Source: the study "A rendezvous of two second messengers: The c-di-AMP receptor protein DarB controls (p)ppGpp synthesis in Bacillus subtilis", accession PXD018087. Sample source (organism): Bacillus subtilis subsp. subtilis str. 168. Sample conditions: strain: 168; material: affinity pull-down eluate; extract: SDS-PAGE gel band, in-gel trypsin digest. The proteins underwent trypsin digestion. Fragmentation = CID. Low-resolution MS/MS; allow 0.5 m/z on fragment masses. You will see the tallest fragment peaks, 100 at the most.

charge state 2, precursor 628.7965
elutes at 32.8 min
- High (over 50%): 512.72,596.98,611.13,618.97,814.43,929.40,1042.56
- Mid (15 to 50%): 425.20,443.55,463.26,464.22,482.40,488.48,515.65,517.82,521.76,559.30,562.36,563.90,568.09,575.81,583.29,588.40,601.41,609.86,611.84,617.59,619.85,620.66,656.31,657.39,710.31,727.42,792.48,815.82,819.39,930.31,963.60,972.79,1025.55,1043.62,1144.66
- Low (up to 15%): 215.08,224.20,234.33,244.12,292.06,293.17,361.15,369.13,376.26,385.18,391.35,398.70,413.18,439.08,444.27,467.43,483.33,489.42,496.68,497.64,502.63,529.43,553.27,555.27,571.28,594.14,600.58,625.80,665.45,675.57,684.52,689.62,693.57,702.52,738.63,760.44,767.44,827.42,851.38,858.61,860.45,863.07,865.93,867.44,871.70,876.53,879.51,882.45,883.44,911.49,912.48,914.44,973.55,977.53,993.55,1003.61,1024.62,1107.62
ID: ITIDSATM[Oxidation]M[Oxidation]NK
Confidence in the match: 99%
Precursor mass error: -0.3 ppm | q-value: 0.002 | Protein match: 1-deoxy-D-xylulose 5-phosphate reductoisomerase (dxr, O31753) | Location: 206-216 | Precursor neutral mass: 1255.578 Da | Order taken from the database: I1-T2, M8-K11
Assignments: {"y4": 555.27, "y5": 656.31, "y6": 727.42, "y7": 814.43, "y8": 929.40, "y9": 1042.56, "y9^2": 521.76, "b2": 215.08, "b6": 601.41, "b7": 702.52, "y2-NH3": 244.12, "y8-H2O": 911.49, "y9-NH3": 1025.55, "b7-H2O": 684.52, "y5 isotope": 657.39, "y8 isotope": 930.31, "y9 isotope": 1043.62}